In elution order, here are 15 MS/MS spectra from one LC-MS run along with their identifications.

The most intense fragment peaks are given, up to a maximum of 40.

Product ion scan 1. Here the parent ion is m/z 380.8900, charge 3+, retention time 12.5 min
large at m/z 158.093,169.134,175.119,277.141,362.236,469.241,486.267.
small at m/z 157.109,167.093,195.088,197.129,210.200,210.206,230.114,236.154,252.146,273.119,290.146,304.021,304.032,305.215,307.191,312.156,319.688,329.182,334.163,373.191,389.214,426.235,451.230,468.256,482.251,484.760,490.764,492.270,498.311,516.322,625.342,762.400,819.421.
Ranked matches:
1. [TMTpro]-GHRPVDR	99%
Modifications: a TMTpro tag on the N-terminus; Bonds covered: 5 of 6; Observed mass: 1139.648 Da; Order not shown by the fragments: H2-R3
Identified fragments: y1 = 175.119; y2 = 290.146; y3 = 389.214; y4 = 486.267; b1 = 362.236; y1-H2O = 157.109; y1-NH3 = 158.093; y2-NH3 = 273.119; y4-H2O = 468.256; y4-NH3 = 469.241; y5-NH3 = 625.342; y6-NH3 = 762.400; b3-NH3²⁺ = 319.688; PV-CO internal = 169.134; PV internal = 197.129; PVD internal = 312.156; intact tag = 305.215

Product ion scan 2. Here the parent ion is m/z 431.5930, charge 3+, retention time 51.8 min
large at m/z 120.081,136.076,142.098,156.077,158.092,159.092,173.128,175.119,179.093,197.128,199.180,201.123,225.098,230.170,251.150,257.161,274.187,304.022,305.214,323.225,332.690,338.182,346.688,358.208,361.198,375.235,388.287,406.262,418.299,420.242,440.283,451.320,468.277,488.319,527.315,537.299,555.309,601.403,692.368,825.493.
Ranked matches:
1. [TMTpro]-YSHLLTVR	99%
Modifications: a TMTpro tag on the N-terminus; Bonds covered: 7 of 7; Observed mass: 1291.757 Da; Order not shown by the fragments: none
Identified fragments: y1 = 175.119; y2 = 274.187; y3 = 375.235; y4 = 488.319; y5 = 601.403; y7 = 825.493; b1 = 468.277; b2 = 555.309; b3 = 692.368; b3²⁺ = 346.688; y1-NH3 = 158.092; y2-NH3 = 257.161; y3-NH3 = 358.208; b2-H2O = 537.299; a1 = 440.283; a2 = 527.315; TV-CO internal = 173.128; TV internal = 201.123; SH internal = 225.098; HL internal = 251.150; SHL internal = 338.182; immonium Y = 136.076; intact tag = 305.214

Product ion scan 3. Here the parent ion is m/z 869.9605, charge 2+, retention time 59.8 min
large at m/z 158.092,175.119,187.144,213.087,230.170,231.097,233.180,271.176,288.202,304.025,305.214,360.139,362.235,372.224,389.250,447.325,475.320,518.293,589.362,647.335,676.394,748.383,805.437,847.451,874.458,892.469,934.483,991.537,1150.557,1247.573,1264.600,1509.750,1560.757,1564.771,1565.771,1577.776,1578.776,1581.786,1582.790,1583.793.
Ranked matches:
1. [TMTpro]-GLNSESVTEETLR	99%
Modifications: a TMTpro tag on the N-terminus; Bonds covered: 12 of 12; Observed mass: 1737.906 Da; Order not shown by the fragments: none
Identified fragments: y1 = 175.119; y2 = 288.202; y3 = 389.250; y4 = 518.293; y5 = 647.335; y6 = 748.383; y7 = 847.451; y8 = 934.483; y10 = 1150.557; y11 = 1264.600; b1 = 362.235; b2 = 475.320; b3 = 589.362; b4 = 676.394; b5 = 805.437; b6 = 892.469; b7 = 991.537; y1-NH3 = 158.092; y2-NH3 = 271.176; y3-NH3 = 372.224; y11-NH3 = 1247.573; b6-H2O = 874.458; a2 = 447.325; TE-H2O internal = 213.087; TE internal = 231.097; TEE internal = 360.139; intact tag = 305.214

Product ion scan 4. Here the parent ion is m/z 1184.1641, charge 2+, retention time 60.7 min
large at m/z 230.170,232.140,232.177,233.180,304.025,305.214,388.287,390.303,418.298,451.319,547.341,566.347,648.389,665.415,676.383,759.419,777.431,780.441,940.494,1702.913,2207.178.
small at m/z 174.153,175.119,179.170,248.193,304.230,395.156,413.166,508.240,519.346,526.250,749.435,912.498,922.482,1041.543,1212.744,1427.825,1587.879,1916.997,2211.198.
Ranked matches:
1. [TMTpro]-LEETYTNK[TMTpro]DVDK[TMTpro]	99%
Modifications: a TMTpro tag on the N-terminus, a TMTpro tag on K8 and a TMTpro tag on K12; Bonds covered: 11 of 11; Observed mass: 2366.314 Da; Order not shown by the fragments: none
Identified fragments: y1 = 451.319; y2 = 566.347; y3 = 665.415; y4 = 780.441; y5 = 1212.744; y7 = 1427.825; b1 = 418.298; b2 = 547.341; b3 = 676.383; b4 = 777.431; b5 = 940.494; b6 = 1041.543; b8 = 1587.879; b9 = 1702.913; b11 = 1916.997; b4-H2O = 759.419; b5-H2O = 922.482; a1 = 390.303; a2 = 519.346; a3 = 648.389; a4 = 749.435; a5 = 912.498; intact tag = 305.214

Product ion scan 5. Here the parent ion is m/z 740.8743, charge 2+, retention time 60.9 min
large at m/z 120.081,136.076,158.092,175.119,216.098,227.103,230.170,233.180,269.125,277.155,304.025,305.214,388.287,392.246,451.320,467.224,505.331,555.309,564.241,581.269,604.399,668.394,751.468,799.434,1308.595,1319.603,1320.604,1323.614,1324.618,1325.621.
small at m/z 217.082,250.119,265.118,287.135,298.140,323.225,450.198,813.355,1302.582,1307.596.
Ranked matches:
1. [TMTpro]-SYLMTNYER	99%
Modifications: a TMTpro tag on the N-terminus; Bonds covered: 7 of 8; Observed mass: 1479.734 Da; Order not shown by the fragments: Y7-E8
Identified fragments: y1 = 175.119; y3 = 467.224; y4 = 581.269; y6 = 813.355; b1 = 392.246; b2 = 555.309; b3 = 668.394; b4 = 799.434; y1-NH3 = 158.092; y2-NH3 = 287.135; y3-NH3 = 450.198; y4-NH3 = 564.241; TN internal = 216.098; YL internal = 277.155; immonium Y = 136.076; intact tag = 305.214

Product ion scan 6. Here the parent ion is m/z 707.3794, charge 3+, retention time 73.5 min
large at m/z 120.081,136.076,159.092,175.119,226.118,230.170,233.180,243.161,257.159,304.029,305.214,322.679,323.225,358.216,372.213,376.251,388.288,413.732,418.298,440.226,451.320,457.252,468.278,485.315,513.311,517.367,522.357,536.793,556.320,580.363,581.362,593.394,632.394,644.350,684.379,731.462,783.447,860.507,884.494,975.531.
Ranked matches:
1. [TMTpro]-LVDVEDM[Oxidation]NYQAAK[TMTpro]	98%
Modifications: a TMTpro tag on the N-terminus, oxidation on M7 and a TMTpro tag on K13; Bonds covered: 9 of 12; Observed mass: 2119.116 Da; Order not shown by the fragments: M7-Q10
Identified fragments: y1 = 451.320; y2 = 522.357; y3 = 593.394; b1 = 418.298; b2 = 517.367; b3 = 632.394; b4 = 731.462; b5 = 860.507; b6 = 975.531; immonium Y = 136.076; intact tag = 305.214
Probable co-eluting peptide: [TMTpro]-AHMVTLDYTVQVPGAGR [z=3] - y1 = 175.119; y5 = 457.252; b2 = 513.311; y6 = 556.320; b3 = 644.350; y7 = 684.379; y8 = 783.447; y9 = 884.494

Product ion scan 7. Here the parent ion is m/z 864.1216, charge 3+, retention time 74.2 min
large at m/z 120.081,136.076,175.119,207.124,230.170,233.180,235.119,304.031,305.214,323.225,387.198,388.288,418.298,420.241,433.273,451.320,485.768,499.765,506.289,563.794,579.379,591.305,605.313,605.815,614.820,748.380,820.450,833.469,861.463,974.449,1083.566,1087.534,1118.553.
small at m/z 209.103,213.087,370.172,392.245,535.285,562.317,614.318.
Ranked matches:
1. [TMTpro]-SNLSNIDFQMAAEEEK[TMTpro]R	90%
Modifications: a TMTpro tag on the N-terminus and a TMTpro tag on K16; Bonds covered: 4 of 16; Observed mass: 2589.343 Da; Order not shown by the fragments: L3-N5, I6-K16
Identified fragments: y1 = 175.119; b1 = 392.245; b2 = 506.289; b5 = 820.450; immonium F = 120.081; intact tag = 305.214

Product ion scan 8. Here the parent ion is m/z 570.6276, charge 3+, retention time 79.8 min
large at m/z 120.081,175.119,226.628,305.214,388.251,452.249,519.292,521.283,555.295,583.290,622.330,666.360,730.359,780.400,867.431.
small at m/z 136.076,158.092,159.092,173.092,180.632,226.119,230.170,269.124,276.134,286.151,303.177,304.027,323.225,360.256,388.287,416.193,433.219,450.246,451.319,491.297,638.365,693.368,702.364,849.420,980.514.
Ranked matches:
1. [TMTpro]-M[Oxidation]MFLSSATAFQR	98%
Modifications: a TMTpro tag on the N-terminus and oxidation on M1; Bonds covered: 11 of 11; Observed mass: 1708.861 Da; Order not shown by the fragments: none
Identified fragments: y1 = 175.119; y2 = 303.177; y3 = 450.246; y4 = 521.283; y5 = 622.330; y6 = 693.368; y7 = 780.400; y8 = 867.431; y9 = 980.514; b1 = 452.249; b2 = 583.290; b3 = 730.359; y1-NH3 = 158.092; y2-NH3 = 286.151; y3-NH3 = 433.219; y8-H2O = 849.420; b2-CH4SO = 519.292; b3-CH4SO = 666.360; a2 = 555.295; a3 = 702.364; AT internal = 173.092; FQ internal = 276.134; immonium F = 120.081; intact tag = 305.214

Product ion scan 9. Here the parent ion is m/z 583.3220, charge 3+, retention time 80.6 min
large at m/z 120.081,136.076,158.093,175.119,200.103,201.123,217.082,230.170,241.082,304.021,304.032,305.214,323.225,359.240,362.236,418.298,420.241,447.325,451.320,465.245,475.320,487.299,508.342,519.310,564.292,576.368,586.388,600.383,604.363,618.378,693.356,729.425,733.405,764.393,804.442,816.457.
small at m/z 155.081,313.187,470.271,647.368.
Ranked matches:
1. [TMTpro]-GLEEAQSEIQALR	99%
Modifications: a TMTpro tag on the N-terminus; Bonds covered: 11 of 12; Observed mass: 1746.944 Da; Order not shown by the fragments: A11-L12
Identified fragments: y1 = 175.119; y3 = 359.240; y4 = 487.299; y5 = 600.383; y6 = 729.425; y7 = 816.457; b1 = 362.236; b2 = 475.320; b3 = 604.363; b4 = 733.405; b5 = 804.442; y1-NH3 = 158.093; y4-NH3 = 470.271; y10-NH3²⁺ = 564.292; a2 = 447.325; a3 = 576.368; AQ internal = 200.103; SE internal = 217.082; IQA internal = 313.187; intact tag = 305.214

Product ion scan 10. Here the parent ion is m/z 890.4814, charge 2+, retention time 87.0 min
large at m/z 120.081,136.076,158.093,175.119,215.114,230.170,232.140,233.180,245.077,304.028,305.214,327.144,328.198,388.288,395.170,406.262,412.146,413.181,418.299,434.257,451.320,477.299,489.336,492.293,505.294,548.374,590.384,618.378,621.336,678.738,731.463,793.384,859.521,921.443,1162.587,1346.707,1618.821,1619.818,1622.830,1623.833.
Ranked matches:
1. [TMTpro]-EALLQQGDEFLGR	99%
Modifications: a TMTpro tag on the N-terminus; Bonds covered: 10 of 12; Observed mass: 1778.948 Da; Order not shown by the fragments: G7-D8, F10-L11
Identified fragments: y1 = 175.119; y2 = 232.140; y4 = 492.293; y5 = 621.336; y7 = 793.384; y8 = 921.443; y10 = 1162.587; y12 = 1346.707; b1 = 434.257; b2 = 505.294; b3 = 618.378; b4 = 731.463; b5 = 859.521; y1-NH3 = 158.093; y2-NH3 = 215.114; y3-NH3 = 328.198; a1 = 406.262; a2 = 477.299; a3 = 590.384; DE internal = 245.077; immonium F = 120.081; intact tag = 305.214

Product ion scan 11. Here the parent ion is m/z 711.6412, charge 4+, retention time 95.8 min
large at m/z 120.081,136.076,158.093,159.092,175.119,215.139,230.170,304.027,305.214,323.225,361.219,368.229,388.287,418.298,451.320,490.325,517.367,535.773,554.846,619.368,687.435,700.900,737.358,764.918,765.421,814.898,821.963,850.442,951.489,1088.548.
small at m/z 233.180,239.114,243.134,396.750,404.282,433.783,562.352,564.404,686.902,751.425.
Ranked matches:
1. [TMTpro]-K[TMTpro]EIEEYELLHTLNFDSVR	99%
Modifications: a TMTpro tag on the N-terminus and a TMTpro tag on K1; Bonds covered: 13 of 17; Observed mass: 2842.536 Da; Order not shown by the fragments: K1-E2, N13-D15, S16-V17
Identified fragments: y1 = 175.119; y3 = 361.219; y6 = 737.358; y7 = 850.442; y8 = 951.489; y9 = 1088.548; b2²⁺ = 433.783; b3²⁺ = 490.325; b4²⁺ = 554.846; b5²⁺ = 619.368; b6²⁺ = 700.900; b7²⁺ = 765.421; b8²⁺ = 821.963; y1-NH3 = 158.093; y9-H2O²⁺ = 535.773; TL internal = 215.139; HT internal = 239.114; EI internal = 243.134; immonium F = 120.081; immonium Y = 136.076; intact tag = 305.214

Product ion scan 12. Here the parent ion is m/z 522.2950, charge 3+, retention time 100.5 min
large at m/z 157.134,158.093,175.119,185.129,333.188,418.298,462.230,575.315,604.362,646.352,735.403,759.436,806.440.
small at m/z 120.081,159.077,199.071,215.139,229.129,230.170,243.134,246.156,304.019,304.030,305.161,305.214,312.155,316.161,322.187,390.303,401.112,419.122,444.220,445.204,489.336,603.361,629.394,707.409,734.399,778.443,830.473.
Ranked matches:
1. [TMTpro]-LADMALALESAR	99%
Modifications: a TMTpro tag on the N-terminus; Bonds covered: 11 of 11; Observed mass: 1563.863 Da; Order not shown by the fragments: none
Identified fragments: y1 = 175.119; y2 = 246.156; y3 = 333.188; y4 = 462.230; y5 = 575.315; y6 = 646.352; y7 = 759.436; y8 = 830.473; b1 = 418.298; b2 = 489.336; b3 = 604.362; b4 = 735.403; b5 = 806.440; y1-NH3 = 158.093; y2-NH3 = 229.129; y3-NH3 = 316.161; y4-H2O = 444.220; y4-NH3 = 445.204; a1 = 390.303; a4 = 707.409; a5 = 778.443; AL-CO internal = 157.134; SA internal = 159.077; AL internal = 185.129; LE-CO internal = 215.139; LE internal = 243.134; intact tag = 305.214

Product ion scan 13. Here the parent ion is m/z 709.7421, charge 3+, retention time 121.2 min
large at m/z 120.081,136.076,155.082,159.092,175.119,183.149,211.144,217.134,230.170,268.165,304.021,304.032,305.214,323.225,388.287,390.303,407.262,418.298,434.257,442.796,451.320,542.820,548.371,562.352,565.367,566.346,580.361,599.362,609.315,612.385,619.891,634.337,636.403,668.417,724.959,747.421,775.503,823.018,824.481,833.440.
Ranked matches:
1. [TMTpro]-LFPLLATAYAFHFVGR	90%
Modifications: a TMTpro tag on the N-terminus; Bonds covered: 5 of 15; Observed mass: 2126.204 Da; Order not shown by the fragments: P3-L4, L5-Y9, A10-G15
Identified fragments: y1 = 175.119; y7 = 833.440; b1 = 418.298; b2 = 565.367; b4 = 775.503; a1 = 390.303; immonium F = 120.081; immonium Y = 136.076; intact tag = 305.214

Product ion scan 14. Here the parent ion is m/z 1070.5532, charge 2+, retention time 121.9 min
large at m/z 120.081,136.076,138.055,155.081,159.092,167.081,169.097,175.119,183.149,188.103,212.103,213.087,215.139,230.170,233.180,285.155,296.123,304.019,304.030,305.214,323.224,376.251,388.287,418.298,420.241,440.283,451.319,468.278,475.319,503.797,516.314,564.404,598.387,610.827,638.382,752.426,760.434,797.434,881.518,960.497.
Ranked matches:
1. [TMTpro]-YSLEYYMGLAEELVR	90%
Modifications: a TMTpro tag on the N-terminus; Bonds covered: 5 of 14; Observed mass: 2139.092 Da; Order not shown by the fragments: S2-E4, Y6-E11, E12-V14
Identified fragments: y1 = 175.119; y4 = 516.314; b1 = 468.278; b4 = 797.434; b5 = 960.497; a1 = 440.283; immonium Y = 136.076; intact tag = 305.214

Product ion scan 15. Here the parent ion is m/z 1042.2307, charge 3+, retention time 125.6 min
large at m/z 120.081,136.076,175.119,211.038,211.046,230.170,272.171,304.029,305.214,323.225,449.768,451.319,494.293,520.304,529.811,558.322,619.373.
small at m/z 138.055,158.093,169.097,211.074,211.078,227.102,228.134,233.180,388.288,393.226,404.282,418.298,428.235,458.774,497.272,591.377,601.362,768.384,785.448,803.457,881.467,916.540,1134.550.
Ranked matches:
1. [TMTpro]-AGSVPSLAAGLFFGGLAGLGAYQLSQDPR	90%
Modifications: a TMTpro tag on the N-terminus; Bonds covered: 7 of 28; Observed mass: 3123.670 Da; Order not shown by the fragments: A1-S3, P5-S6, A8-L19, G20-D27
Identified fragments: y1 = 175.119; y2 = 272.171; y10 = 1134.550; b3 = 520.304; b4 = 619.373; b6 = 803.457; b7 = 916.540; y1-NH3 = 158.093; b4-H2O = 601.362; b6-H2O = 785.448; a4 = 591.377; GGL internal = 228.134; PSLAAG internal = 497.272; immonium F = 120.081; immonium Y = 136.076; intact tag = 305.214

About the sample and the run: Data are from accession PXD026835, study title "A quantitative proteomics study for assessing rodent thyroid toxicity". Origin (species): Rattus norvegicus. Male Wistar rats were fed the direct thyroid toxicant propylthiouracil or the indirect toxicant phenytoin at two doses for 2 or 4 weeks, or 4 weeks plus 2 weeks recovery, with vehicle-diet controls, to study thyroid toxicity by multi-omics. Liver and thyroid proteomes were measured in TMTpro 16-plex mixes, each combining treatment groups, controls and a pooled reference. The runs here are the two fractions of one liver TMT mix. Conditions of this sample: strain: Wistar (RjHan:WI), male; material: liver; fraction: 2. The digest was prepared with trypsin. The instrument in this experiment was Q Exactive HF; ions were fragmented by HCD.